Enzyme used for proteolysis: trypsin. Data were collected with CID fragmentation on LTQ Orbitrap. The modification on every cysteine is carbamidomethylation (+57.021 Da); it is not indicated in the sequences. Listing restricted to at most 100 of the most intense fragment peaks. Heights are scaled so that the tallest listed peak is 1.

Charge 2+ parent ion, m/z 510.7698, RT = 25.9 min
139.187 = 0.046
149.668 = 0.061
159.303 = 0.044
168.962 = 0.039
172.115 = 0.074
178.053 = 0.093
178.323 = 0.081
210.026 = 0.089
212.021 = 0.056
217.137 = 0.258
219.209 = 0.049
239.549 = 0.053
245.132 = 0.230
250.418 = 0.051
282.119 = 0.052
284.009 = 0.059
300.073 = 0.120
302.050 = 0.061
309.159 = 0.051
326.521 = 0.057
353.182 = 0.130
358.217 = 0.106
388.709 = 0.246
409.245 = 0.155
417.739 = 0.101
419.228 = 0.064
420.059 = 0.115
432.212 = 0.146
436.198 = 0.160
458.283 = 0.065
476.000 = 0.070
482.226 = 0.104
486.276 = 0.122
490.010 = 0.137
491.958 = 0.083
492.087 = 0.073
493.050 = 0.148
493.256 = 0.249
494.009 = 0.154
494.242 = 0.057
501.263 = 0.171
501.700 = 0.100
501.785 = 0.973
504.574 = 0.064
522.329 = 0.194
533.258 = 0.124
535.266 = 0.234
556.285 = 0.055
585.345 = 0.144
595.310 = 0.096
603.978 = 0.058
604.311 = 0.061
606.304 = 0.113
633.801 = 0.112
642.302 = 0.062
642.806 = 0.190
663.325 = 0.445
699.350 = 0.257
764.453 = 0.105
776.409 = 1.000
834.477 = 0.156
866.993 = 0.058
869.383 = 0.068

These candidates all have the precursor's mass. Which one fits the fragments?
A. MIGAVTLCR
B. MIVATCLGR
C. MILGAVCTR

C: MILGAVCTR.

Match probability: 0.99
Fragment ions:
| m/z | ion |
|---|---|
| 217.137 | a2 |
| 245.132 | b2 |
| 358.217 | b3 |
| 388.709 | y7 2+ |
| 436.198 | y3 |
| 458.283 | a5 |
| 486.276 | b5 |
| 535.266 | y4 |
| 585.345 | b6 |
| 606.304 | y5 |
| 663.325 | y6 |
| 776.409 | y7 |